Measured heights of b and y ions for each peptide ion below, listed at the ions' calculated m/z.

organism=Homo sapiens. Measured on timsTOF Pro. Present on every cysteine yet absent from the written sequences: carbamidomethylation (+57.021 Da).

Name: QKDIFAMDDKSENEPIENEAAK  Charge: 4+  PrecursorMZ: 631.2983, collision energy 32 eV
218.150; 45 (y2)
289.187; 24 (y3)
372.188; 49 (b3)
418.230; 26 (y4)
436.230; 47 (y8 2+)
532.273; 86 (y5)
622.294; 30 (y11 2+)
632.340; 39 (b5)
661.315; 100 (y6)
703.377; 21 (b6)
774.399; 79 (y7)
826.367; 48 (b14 2+)
871.452; 40 (y8)
910.404; 43 (y16 2+)
1114.537; 26 (y10)

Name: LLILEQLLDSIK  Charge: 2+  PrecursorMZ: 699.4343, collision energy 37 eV
260.197; 78 (y2)
340.259; 100 (b3)
462.256; 66 (y4)
688.424; 81 (y6)
816.483; 7 (y7)
945.525; 43 (y8)
1058.609; 58 (y9)
1171.693; 44 (y10)

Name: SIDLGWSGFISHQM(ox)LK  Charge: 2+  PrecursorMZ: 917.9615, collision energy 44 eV
316.150; 82 (b3)
407.232; 23 (y3)
429.234; 45 (b4)
486.256; 36 (b5)
672.335; 44 (b6)
672.350; 54 (y5)
759.367; 61 (b7)
759.382; 74 (y6)
872.466; 26 (y7)
963.457; 50 (b9)
1019.534; 100 (y8)
1076.541; 51 (b10)
1076.556; 37 (y9)
1163.573; 65 (b11)
1163.588; 71 (y10)
1406.688; 24 (y12)
1519.773; 27 (y13)

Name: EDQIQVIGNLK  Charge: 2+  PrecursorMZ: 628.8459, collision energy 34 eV
260.197; 60 (y2)
373.135; 94 (b3)
431.261; 62 (y4)
544.345; 49 (y5)
614.278; 81 (b5)
643.414; 100 (y6)
713.346; 35 (b6)
771.472; 74 (y7)
884.556; 74 (y8)
1012.615; 31 (y9)
1110.579; 45 (b10)

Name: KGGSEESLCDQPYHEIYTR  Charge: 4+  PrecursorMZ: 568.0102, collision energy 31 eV
439.230; 90 (y3)
459.220; 77 (b5)
491.243; 44 (y7 2+)
552.314; 56 (y4)
603.799; 69 (y9 2+)
675.294; 77 (b7)
681.357; 53 (y5)
741.328; 100 (y11 2+)
788.378; 50 (b8)
818.416; 31 (y6)
981.479; 48 (y7)
1078.532; 56 (y8)

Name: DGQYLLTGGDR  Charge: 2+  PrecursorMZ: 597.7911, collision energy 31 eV
301.114; 75 (b3)
404.189; 32 (y4)
464.178; 19 (b4)
505.237; 30 (y5)
577.262; 31 (b5)
618.321; 100 (y6)
690.346; 23 (b6)
731.405; 75 (y7)
894.468; 77 (y8)

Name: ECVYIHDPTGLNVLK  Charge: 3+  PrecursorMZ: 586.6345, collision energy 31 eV
389.149; 91 (b3)
547.304; 74 (y10 2+)
558.245; 34 (b9 2+)
586.756; 63 (b10 2+)
603.846; 44 (y11 2+)
643.414; 34 (y6)
685.377; 100 (y12 2+)
744.461; 49 (y7)
814.927; 51 (y14 2+)
841.514; 43 (y8)
956.541; 55 (y9)
1093.600; 24 (y10)
1206.684; 21 (y11)
1285.588; 37 (b11)